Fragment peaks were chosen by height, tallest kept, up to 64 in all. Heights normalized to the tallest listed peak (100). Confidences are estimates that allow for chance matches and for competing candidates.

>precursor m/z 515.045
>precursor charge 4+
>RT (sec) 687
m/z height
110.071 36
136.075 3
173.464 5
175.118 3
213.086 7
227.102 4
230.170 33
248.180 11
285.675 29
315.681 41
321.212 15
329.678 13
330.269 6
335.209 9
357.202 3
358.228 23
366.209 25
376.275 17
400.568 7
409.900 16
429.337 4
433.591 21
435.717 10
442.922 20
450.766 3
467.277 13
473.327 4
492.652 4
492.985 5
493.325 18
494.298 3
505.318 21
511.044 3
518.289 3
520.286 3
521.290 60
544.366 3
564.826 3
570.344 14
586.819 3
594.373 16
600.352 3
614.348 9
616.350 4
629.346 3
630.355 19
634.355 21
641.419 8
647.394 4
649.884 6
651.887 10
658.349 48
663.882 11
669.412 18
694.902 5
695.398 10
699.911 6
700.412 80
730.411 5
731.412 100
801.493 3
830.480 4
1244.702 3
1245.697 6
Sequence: (tmt)-QYHPDK(tmt)VPEEK(tmt) [very high]
Modifications: a TMT 6/10/11-plex tag on the N-terminus, a TMT 6/10/11-plex tag on K6 and a TMT 6/10/11-plex tag on K11
Chemical formula: C85[13C]12H152N19[15N]3O26
Bonds covered: 10 of 10
Protein match: Uncharacterized protein (CTHT_0026990, G0S6V3)
Protein positions: 34-44
Order not fixed by the main ion series: none
Assigned peaks:
376.275  y1
505.318  y2
634.355  y3
731.412  y4
366.209  y4(2+)
830.480  y5
594.373  y6(2+)
651.887  y7(2+)
700.412  y8(2+)
467.277  y8(3+)
358.228  b1
521.290  b2
658.349  b3
329.678  b3(2+)
435.717  b5(2+)
614.348  b6(2+)
409.900  b6(3+)
663.882  b7(2+)
442.922  b7(3+)
518.289  b9(3+)
616.350  y3-18
357.202  y4-18(2+)
630.355  a3
213.086  int. PD
227.102  int. PE
570.344  int. PDK(tmt)
669.412  int. PDK(tmt)V
110.071  H immonium
136.075  Y immonium
230.170  cleaved tag

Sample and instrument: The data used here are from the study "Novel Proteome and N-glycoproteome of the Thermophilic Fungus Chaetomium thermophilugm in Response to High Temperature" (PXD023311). Species of origin: Thermochaetoides thermophila. Recorded for this sample: strain: CGMCC 3.17990; material: mycelium; medium: CCM medium; time: 3 days growth; temperature: 30, 50 and 55 °C mixed in one TMT set; fraction: 12. The proteins had been digested by trypsin. Fragmentation was carried out by HCD, with Q Exactive Plus as the instrument.